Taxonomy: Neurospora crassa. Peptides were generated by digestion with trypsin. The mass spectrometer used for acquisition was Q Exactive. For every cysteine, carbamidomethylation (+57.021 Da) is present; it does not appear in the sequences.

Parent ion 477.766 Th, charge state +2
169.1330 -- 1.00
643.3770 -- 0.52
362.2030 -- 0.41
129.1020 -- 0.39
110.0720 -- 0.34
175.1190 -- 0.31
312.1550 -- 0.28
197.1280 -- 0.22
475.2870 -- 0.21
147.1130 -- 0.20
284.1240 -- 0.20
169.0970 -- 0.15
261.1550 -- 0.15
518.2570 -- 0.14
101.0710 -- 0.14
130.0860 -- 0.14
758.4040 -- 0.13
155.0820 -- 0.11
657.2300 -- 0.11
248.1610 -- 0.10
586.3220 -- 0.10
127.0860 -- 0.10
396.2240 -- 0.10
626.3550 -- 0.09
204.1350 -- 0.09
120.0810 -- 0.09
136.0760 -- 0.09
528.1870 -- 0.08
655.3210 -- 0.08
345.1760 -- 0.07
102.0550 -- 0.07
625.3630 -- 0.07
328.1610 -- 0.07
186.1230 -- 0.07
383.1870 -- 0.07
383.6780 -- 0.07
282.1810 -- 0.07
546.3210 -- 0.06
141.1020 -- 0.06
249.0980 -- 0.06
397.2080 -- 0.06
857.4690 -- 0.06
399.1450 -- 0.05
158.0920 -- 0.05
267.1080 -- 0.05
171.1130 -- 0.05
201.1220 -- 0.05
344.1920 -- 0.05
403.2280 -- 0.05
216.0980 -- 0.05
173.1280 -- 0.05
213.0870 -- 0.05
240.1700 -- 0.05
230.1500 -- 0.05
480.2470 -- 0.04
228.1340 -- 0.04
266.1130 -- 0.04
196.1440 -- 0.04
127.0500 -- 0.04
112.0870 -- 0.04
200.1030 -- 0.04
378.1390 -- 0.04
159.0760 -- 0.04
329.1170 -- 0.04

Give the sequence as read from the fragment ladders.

Charge 2+ and m/z 477.766 put the neutral mass of the precursor at 953.517 Da.

Reading from the C-terminal end, the y series starts at water plus a proton (19.018):
y1 147.1130: +128.0952 = K
y2 248.1610: +101.0480 = T
y3 362.2030: +114.0420 = N
y4 475.2870: +113.0840 = L/I
y5 546.3210: +71.0340 = A
y6 643.3770: +97.0560 = P
y7 758.4040: +115.0270 = D
y8 857.4690: +99.0650 = V
Taking the last y ion from MH+ leaves 97.06 = P

b series, read from the N-terminus, starting from a proton (1.007):
b2 197.1280: +196.1207 = possibly P + V
b3 312.1550: +115.0270 = D
b5 480.2470: +168.0920 = possibly A + P

The assignment is PVDPALNTK, and calculation gives its mass as 953.518 Da. The ladders do not distinguish L from I.

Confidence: very high
Peak identities: 129.1020 (y1-18), 130.0860 (y1-17), 141.1020 (PA-28 internal), 147.1130 (y1), 169.0970 (PA internal), 169.1330 (a2), 197.1280 (b2), 213.0870 (DP internal), 216.0980 (NT internal), 228.1340 (LN internal), 230.1500 (y2-18), 248.1610 (y2), 282.1810 (PAL internal), 284.1240 (DPA internal), 312.1550 (b3), 344.1920 (y3-18), 345.1760 (y3-17), 362.2030 (y3), 396.2240 (PALN internal), 397.2080 (DPAL internal), 475.2870 (y4), 480.2470 (b5), 546.3210 (y5), 625.3630 (y6-18), 626.3550 (y6-17), 643.3770 (y6), 758.4040 (y7), 857.4690 (y8)